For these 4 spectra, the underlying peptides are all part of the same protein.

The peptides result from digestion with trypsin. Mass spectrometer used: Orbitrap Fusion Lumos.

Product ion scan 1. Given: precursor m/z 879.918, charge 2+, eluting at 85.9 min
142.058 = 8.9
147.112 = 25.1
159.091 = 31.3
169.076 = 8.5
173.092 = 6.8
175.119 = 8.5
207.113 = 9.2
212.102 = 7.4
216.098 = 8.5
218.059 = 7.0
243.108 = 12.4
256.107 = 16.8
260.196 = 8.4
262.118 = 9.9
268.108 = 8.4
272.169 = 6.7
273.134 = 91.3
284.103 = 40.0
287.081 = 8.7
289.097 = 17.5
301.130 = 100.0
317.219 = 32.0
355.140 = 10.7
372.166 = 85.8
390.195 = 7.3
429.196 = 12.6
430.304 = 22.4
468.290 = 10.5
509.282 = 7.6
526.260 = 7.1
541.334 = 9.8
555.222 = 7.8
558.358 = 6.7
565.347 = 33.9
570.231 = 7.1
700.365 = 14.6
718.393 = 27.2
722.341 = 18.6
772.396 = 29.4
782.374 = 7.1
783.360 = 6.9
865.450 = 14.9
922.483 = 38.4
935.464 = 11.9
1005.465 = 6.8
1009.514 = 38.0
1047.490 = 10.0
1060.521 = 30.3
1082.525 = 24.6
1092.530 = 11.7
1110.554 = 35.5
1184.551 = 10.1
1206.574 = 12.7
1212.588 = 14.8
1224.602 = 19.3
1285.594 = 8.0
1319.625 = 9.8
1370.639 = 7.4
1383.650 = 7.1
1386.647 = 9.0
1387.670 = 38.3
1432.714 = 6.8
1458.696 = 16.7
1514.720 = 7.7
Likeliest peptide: NWAYNTSGFC[Carbamidomethyl]QIGLK
P(correct): 0.99
Fragment ions: 147.112 y1; 159.091 imm W; 216.098 NT internal; 260.196 y2; 273.134 a2; 284.103 b2-NH3; 289.097 C[Carbamidomethyl]Q internal; 301.130 b2; 317.219 y3; 355.140 b3-NH3; 372.166 b3; 430.304 y4; 541.334 y5-NH3; 558.358 y5; 718.393 y6; 865.450 y7; 922.483 y8; 1009.514 y9; 1092.530 y10-H2O; 1110.554 y10; 1206.574 y11-H2O; 1224.602 y11; 1370.639 y12-NH3; 1387.670 y12; 1458.696 y13

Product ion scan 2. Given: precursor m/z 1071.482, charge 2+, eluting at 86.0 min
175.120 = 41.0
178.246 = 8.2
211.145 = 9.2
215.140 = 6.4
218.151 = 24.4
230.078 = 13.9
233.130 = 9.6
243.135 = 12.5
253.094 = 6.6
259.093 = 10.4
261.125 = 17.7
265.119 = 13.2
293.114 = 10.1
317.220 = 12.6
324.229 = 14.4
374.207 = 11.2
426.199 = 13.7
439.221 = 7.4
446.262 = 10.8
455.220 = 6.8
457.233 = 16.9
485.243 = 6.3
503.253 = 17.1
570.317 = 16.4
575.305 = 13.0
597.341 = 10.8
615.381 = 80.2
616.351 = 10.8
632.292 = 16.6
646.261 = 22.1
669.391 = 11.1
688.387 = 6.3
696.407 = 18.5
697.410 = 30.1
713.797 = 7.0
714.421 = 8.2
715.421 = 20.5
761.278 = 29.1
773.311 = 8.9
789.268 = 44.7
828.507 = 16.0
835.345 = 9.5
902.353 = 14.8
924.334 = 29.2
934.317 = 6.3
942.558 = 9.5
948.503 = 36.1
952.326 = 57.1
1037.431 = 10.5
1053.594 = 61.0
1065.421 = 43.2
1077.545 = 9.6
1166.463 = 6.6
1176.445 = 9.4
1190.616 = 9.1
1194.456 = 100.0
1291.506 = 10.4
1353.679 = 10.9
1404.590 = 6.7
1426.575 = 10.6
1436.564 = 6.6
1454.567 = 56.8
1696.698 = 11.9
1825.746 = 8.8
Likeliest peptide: YEEDDHYLEPYIEEVAK
P(correct): 0.99
Fragment ions: 215.140 LE-CO internal; 218.151 y2; 233.130 PY-CO internal; 243.135 LE internal; 253.094 DH internal; 259.093 EE internal; 261.125 PY internal; 265.119 a2; 293.114 b2; 317.220 y3; 374.207 PYI internal; 446.262 y4; 503.253 YLEP internal; 575.305 y5; 632.292 PYIEE internal; 646.261 b10 2+; 688.387 y6; 761.278 a6; 789.268 b6; 924.334 a7; 934.317 b7-H2O; 948.503 y8; 952.326 b7; 1065.421 b8; 1077.545 y9; 1166.463 a9; 1176.445 b9-H2O; 1190.616 y10; 1194.456 b9; 1291.506 b10; 1353.679 y11; 1426.575 a11; 1436.564 b11-H2O; 1454.567 b11; 1696.698 b13; 1825.746 b14

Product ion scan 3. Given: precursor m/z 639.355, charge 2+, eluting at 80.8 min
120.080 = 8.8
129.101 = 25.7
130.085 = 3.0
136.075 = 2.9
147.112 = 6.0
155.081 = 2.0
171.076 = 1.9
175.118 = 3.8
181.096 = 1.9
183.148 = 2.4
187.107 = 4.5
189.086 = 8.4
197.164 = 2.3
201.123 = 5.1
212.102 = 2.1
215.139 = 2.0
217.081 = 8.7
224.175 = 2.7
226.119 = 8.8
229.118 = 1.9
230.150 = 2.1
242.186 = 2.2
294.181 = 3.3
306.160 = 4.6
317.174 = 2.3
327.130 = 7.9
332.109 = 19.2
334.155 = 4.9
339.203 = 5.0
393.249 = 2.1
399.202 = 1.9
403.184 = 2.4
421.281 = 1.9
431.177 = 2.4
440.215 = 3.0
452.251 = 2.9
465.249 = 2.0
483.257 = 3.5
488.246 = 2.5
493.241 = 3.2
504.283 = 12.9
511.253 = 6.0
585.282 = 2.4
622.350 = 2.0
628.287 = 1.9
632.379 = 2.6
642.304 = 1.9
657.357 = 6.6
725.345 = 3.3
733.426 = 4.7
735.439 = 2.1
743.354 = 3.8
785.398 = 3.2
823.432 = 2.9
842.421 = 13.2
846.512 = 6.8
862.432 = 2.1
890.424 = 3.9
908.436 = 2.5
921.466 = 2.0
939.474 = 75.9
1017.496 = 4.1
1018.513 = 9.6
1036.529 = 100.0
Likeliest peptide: KLPPGFWGTFK
P(correct): 0.99
Fragment ions: 120.080 imm F; 129.101 y1-H2O; 130.085 y1-NH3; 147.112 y1; 155.081 PG internal; 224.175 b2-H2O; 242.186 b2; 294.181 y2; 306.160 FW-CO internal; 334.155 FW internal; 399.202 PPGF internal; 452.251 y4; 585.282 PPGFW internal; 642.304 PPGFWG internal; 785.398 y6; 842.421 y7; 921.466 y8-H2O; 939.474 y8; 1018.513 y9-H2O; 1036.529 y9

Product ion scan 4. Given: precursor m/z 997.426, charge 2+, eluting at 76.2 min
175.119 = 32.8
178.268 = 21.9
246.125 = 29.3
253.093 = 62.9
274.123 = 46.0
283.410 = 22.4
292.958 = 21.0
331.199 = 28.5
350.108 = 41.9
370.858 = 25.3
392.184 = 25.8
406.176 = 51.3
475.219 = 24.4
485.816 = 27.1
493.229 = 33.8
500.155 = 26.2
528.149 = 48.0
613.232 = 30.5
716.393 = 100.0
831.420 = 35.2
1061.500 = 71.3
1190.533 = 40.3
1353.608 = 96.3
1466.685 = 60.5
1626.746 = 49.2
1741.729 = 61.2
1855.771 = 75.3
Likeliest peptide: HDDC[Carbamidomethyl]LYETEDVEEALR
P(correct): 0.99
Fragment ions: 175.119 y1; 246.125 C[Carbamidomethyl]L-CO internal; 253.093 b2; 274.123 C[Carbamidomethyl]L internal; 350.108 b3-H2O; 500.155 a4; 528.149 b4; 716.393 y6; 831.420 y7; 1061.500 y9; 1190.533 y10; 1353.608 y11; 1466.685 y12; 1626.746 y13; 1741.729 y14

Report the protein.
Cytochrome b-c1 complex subunit 7 (g.12537, A0A1B6EWG2, Cuerna arida).

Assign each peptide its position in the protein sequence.
KLPPGFWGTFK (8-18), NWAYNTSGFCQIGLK (19-33), HDDCLYETEDVEEALR (34-49), YEEDDHYLEPYIEEVAK (84-100).

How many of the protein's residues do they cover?
59 of 112 residues, which is 53%.